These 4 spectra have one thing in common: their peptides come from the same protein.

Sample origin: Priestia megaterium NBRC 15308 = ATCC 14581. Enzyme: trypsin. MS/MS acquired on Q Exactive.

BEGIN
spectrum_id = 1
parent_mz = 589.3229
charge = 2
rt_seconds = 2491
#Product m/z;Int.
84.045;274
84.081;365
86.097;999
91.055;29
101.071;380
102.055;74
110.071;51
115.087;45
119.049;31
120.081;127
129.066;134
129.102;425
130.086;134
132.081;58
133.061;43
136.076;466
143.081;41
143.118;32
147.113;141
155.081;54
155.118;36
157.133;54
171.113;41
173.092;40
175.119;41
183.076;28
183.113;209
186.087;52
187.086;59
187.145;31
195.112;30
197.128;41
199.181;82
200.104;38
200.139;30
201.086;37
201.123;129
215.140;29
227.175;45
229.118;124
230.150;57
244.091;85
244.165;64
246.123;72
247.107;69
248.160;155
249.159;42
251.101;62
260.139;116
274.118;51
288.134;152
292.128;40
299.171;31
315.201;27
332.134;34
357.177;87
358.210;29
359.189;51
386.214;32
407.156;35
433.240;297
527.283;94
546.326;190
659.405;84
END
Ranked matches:
1. TWLLHPDAPK: 95%
Annotated peaks:
m/z 84.081: imm. K-NH3
m/z 86.097: imm. L/I
m/z 110.071: imm. H
m/z 129.102: y1-H2O
m/z 130.086: y1-NH3
m/z 147.113: y1
m/z 244.165: y2
m/z 260.139: a2
m/z 288.134: b2
m/z 315.201: y3
m/z 527.283: y5

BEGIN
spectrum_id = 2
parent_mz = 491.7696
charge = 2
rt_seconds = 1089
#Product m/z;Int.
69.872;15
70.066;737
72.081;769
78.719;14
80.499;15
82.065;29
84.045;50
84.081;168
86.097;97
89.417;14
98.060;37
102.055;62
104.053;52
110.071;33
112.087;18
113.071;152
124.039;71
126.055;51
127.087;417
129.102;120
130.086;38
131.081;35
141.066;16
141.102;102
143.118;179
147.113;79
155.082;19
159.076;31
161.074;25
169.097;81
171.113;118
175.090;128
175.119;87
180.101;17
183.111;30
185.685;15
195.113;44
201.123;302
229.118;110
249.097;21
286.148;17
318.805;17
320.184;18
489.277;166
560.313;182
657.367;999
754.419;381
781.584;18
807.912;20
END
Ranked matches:
1. VEPPASVQR: 99%
Annotated peaks:
m/z 70.066: imm. P
m/z 72.081: imm. V
m/z 84.045: imm. E-H2O
m/z 102.055: imm. E
m/z 112.087: imm. R-NH3
m/z 131.081: int AS-CO
m/z 141.066: int AS-H2O
m/z 141.102: int PA-CO
m/z 159.076: int AS
m/z 169.097: int PA
m/z 175.119: y1
m/z 195.113: int PP
m/z 201.123: a2
m/z 229.118: b2
m/z 286.148: y2-NH3
m/z 320.184: y6-H2O^2+
m/z 489.277: y4
m/z 560.313: y5
m/z 657.367: y6
m/z 754.419: y7

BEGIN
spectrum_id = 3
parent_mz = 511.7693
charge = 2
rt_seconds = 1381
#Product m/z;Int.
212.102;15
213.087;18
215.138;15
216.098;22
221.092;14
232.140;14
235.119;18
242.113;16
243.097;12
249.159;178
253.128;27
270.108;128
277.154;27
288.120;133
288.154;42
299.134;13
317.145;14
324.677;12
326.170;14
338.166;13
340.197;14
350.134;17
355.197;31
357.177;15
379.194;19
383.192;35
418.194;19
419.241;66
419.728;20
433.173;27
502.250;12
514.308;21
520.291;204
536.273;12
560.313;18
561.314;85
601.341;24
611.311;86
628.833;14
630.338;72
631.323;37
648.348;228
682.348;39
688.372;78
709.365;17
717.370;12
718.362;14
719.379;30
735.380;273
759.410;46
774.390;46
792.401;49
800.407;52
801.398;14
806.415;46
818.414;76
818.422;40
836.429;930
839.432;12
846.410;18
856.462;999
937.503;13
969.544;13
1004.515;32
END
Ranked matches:
1. SVTSQTIMR: 99%
Annotated peaks:
m/z 215.138: int TI
m/z 216.098: int SQ
m/z 288.154: b3
m/z 299.134: int TSQ-H2O
m/z 317.145: int TSQ
m/z 324.677: y5^2+
m/z 357.177: b4-H2O
m/z 418.194: int TSQT
m/z 419.241: y3
m/z 520.291: y4
m/z 630.338: y5-H2O
m/z 631.323: y5-NH3
m/z 648.348: y5
m/z 717.370: b7
m/z 718.362: y6-NH3
m/z 735.380: y6
m/z 818.422: y7-H2O
m/z 836.429: y7
Probable second peptide in the scan: IYGETIPASSPNKR, charge 3, m/z 511.61; its peaks: b2 277.154, y4 514.308, y5 601.341, y6 688.372, y7 759.410, y8 856.462, y9 969.544

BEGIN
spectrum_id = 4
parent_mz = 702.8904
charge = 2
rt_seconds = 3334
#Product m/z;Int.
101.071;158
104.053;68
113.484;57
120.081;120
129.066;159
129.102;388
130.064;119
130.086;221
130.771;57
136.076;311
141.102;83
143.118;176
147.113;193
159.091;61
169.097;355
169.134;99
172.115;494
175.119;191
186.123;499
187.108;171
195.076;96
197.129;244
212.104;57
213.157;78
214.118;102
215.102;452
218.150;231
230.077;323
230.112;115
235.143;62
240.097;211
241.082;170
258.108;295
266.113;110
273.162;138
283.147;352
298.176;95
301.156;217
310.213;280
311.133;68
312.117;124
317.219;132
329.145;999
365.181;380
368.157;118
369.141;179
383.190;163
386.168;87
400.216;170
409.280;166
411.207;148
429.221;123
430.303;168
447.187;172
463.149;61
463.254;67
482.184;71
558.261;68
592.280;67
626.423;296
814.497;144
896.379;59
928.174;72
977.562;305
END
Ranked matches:
1. VDNVYSTPVLVAK: 99%
Annotated peaks:
m/z 129.102: y1-H2O
m/z 130.086: y1-NH3
m/z 136.076: imm. Y
m/z 147.113: y1
m/z 187.108: a2
m/z 215.102: b2
m/z 218.150: y2
m/z 298.176: int TPV
m/z 310.213: int PVL
m/z 311.133: b3-H2O
m/z 312.117: b3-NH3
m/z 317.219: y3
m/z 329.145: b3
m/z 409.280: int PVLV
m/z 430.303: y4
m/z 626.423: y6
m/z 814.497: y8
m/z 977.562: y9

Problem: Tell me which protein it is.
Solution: Uncharacterized protein (BG04_2999, A0A0B6ARA6).

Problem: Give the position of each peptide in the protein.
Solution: SVTSQTIMR (48-56), TWLLHPDAPK (318-327), VEPPASVQR (328-336), VDNVYSTPVLVAK (341-353).

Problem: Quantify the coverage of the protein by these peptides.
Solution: The peptides include 41 of the 356 residues of the protein (12%).